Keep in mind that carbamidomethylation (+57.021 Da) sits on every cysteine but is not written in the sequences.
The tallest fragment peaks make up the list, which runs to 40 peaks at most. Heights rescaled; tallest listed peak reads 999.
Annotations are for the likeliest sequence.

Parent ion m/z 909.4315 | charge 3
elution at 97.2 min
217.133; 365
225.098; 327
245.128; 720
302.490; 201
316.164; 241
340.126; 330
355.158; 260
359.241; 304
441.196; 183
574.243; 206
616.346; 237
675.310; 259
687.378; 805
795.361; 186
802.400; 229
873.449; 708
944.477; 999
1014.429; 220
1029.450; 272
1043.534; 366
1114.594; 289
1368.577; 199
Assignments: 217.133 -> int. PF-CO, 225.098 -> b2, 245.128 -> int. PF, 316.164 -> int. PFA, 340.126 -> b3, 359.241 -> y3, 441.196 -> b8-H2O 2+, 574.243 -> b5, 616.346 -> y6, 675.310 -> int. PHPLDD, 687.378 -> y7, 802.400 -> y8, 873.449 -> y9, 944.477 -> y10, 1014.429 -> b9, 1043.534 -> y11, 1114.594 -> y12, 1368.577 -> b13
Ranking:
1. SHDPHPLDDPAADPFAVAADAAADIAR (prob. 99%)
Modified residues: none | Chemical formula: C118H176N34O41 | Calculated monoisotopic mass: 2725.2732 Da | Intensity explained: 88% | Measured neutral mass: 2725.273 Da | Stretches of unproven order: S1-H2, P4-H5, P6-D9, P10-D13, P14-F15, A22-D24, I25-R27

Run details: Derived from Microbacterium sp. LEw-1055. Experimental condition: strain: Viu22. Enzyme used for proteolysis: trypsin. Spectrometer: Q Exactive HF.